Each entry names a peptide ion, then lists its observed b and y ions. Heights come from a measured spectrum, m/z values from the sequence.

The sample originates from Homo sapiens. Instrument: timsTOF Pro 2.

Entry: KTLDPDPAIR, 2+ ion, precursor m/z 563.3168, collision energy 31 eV
456.293 (0.638) (y4)
458.261 (0.277) (b4)
555.314 (0.256) (b5)
571.320 (0.316) (y5)
668.373 (1.000) (y6)
670.341 (0.228) (b6)
767.393 (0.242) (b7)
783.400 (0.221) (y7)
896.484 (0.191) (y8)
997.531 (0.258) (y9)

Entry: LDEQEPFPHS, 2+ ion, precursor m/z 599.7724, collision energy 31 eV
340.162 (0.917) (y3)
358.161 (0.834) (b3)
486.219 (1.000) (b4)
584.283 (0.759) (y5)
713.325 (0.842) (y6)
841.384 (0.361) (y7)
970.427 (0.631) (y8)

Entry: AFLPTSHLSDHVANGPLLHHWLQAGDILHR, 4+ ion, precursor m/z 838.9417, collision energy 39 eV
332.197 (0.441) (b3)
425.262 (0.567) (y3)
535.269 (0.748) (b10++)
538.346 (0.504) (y4)
603.799 (0.496) (b11++)
604.830 (0.504) (y10++)
617.329 (0.555) (b6)
653.333 (0.466) (b12++)
673.360 (0.483) (y11++)
688.852 (0.765) (b13++)
741.889 (1.000) (y12++)
754.388 (0.412) (b7)
781.432 (0.365) (y7)
903.500 (0.643) (y15++)
909.490 (0.420) (y8)
932.010 (0.584) (y16++)
989.032 (0.559) (y17++)
1022.574 (0.613) (y9)
1024.551 (0.824) (y18++)
1069.531 (0.156) (b10)
1200.128 (0.508) (y21++)
1300.186 (0.437) (y23++)
1305.659 (0.202) (b12)
1345.712 (0.294) (y11)
1368.715 (0.378) (y24++)

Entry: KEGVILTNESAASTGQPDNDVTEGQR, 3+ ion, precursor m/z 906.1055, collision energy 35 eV
360.199 (0.435) (y3)
489.242 (0.431) (y4)
565.757 (0.498) (y10++)
571.806 (0.498) (b11++)
590.289 (0.346) (y5)
607.325 (0.495) (b12++)
629.787 (0.406) (y11++)
640.403 (0.329) (b6)
650.841 (0.396) (b13++)
658.297 (0.774) (y12++)
701.365 (0.346) (b14++)
708.821 (0.346) (y13++)
729.875 (0.452) (b15++)
741.451 (0.467) (b7)
793.905 (0.615) (b16++)
855.493 (0.226) (b8)
918.428 (0.520) (y8)
956.966 (0.427) (b19++)
984.536 (0.371) (b9)
1033.454 (0.212) (y9)
1064.014 (0.336) (b21++)
1095.499 (0.491) (y21++)
1130.507 (1.000) (y10)
1142.605 (0.375) (b11)
1152.041 (0.201) (y22++)
1179.059 (0.622) (b23++)
1213.642 (0.586) (b12)
1258.566 (0.233) (y11)
1271.599 (0.431) (b25++)
1300.674 (0.233) (b13)
1315.587 (0.378) (y12)
1401.722 (0.138) (b14)
1586.802 (0.442) (b16)

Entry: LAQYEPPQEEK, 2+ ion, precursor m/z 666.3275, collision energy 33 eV
313.187 (0.360) (b3)
405.198 (0.664) (y3)
476.250 (0.469) (b4)
533.257 (0.355) (y4)
605.293 (0.668) (b5)
630.309 (1.000) (y5)
727.362 (0.792) (y6)
856.405 (0.521) (y7)
927.457 (0.611) (b8)
1019.468 (0.521) (y8)
1147.527 (0.341) (y9)
1218.564 (0.422) (y10)

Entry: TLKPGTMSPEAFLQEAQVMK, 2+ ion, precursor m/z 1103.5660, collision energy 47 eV
505.280 (1.000) (y4)
729.396 (0.750) (b7)
816.428 (0.933) (b8)
833.419 (0.617) (y7)
1093.571 (0.933) (y9)

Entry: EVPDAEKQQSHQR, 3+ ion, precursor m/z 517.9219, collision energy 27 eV
520.765 (0.694) (y8++)
527.268 (0.454) (y4)
556.284 (1.000) (y9++)
613.797 (0.659) (y10++)
655.327 (0.314) (y5)
662.324 (0.629) (y11++)
783.386 (0.297) (y6)

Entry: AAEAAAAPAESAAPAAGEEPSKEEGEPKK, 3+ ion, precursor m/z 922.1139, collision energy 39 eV
272.124 (0.264) (b3)
343.161 (0.408) (b4)
372.261 (0.677) (y3)
414.198 (0.443) (b5)
485.235 (0.719) (b6)
556.273 (1.000) (b7)
629.320 (0.745) (y11++)
687.367 (0.247) (y6)
724.362 (0.357) (b9)
853.405 (0.234) (b10)
940.437 (0.085) (b11)
956.468 (0.208) (y19++)
1056.508 (0.515) (y21++)
1082.511 (0.370) (b13)
1105.035 (0.558) (y22++)
1128.589 (0.349) (y10)
1140.553 (0.451) (y23++)
1176.072 (0.774) (y24++)
1211.590 (0.549) (y25++)
1247.109 (0.353) (y26++)

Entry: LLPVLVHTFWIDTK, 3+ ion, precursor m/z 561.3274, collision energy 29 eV
476.271 (0.557) (y4)
524.267 (0.281) (y8++)
630.343 (0.828) (y10++)
679.877 (0.828) (y11++)
728.403 (1.000) (y12++)
809.419 (0.434) (y6)
910.467 (0.448) (y7)
1047.526 (0.389) (y8)
1146.594 (0.409) (y9)

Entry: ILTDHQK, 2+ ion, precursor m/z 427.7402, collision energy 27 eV
412.230 (0.202) (y3)
443.250 (0.606) (b4)
527.257 (0.627) (y4)
708.367 (0.418) (b6)
741.389 (1.000) (y6)

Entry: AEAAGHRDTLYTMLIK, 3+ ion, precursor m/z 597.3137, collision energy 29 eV
404.688 (0.643) (b8++)
511.754 (1.000) (b10++)
593.286 (0.616) (b11++)
643.810 (0.393) (b12++)
709.330 (0.464) (b13++)
724.390 (0.996) (y12++)
759.909 (0.473) (y13++)
795.427 (0.768) (y14++)
859.948 (0.924) (y15++)

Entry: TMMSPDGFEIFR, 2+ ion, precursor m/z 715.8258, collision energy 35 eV
435.271 (0.624) (y3)
564.314 (0.713) (y4)
720.269 (0.573) (b7)
768.404 (0.637) (y6)
883.431 (0.592) (y7)
980.484 (1.000) (y8)
1067.516 (0.293) (y9)
1198.556 (0.682) (y10)